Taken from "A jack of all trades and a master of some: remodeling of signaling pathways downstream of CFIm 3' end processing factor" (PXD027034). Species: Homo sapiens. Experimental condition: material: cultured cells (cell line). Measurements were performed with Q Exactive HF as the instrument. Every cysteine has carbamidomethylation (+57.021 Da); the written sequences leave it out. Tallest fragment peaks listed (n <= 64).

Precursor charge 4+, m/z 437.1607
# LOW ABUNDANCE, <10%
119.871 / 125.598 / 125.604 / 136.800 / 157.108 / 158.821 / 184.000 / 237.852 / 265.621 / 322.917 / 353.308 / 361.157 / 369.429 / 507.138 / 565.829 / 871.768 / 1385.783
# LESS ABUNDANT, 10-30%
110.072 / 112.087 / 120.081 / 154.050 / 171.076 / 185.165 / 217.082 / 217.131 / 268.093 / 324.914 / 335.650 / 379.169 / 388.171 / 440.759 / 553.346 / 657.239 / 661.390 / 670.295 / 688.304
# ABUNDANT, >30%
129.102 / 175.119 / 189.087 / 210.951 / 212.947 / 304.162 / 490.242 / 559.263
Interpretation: no confident match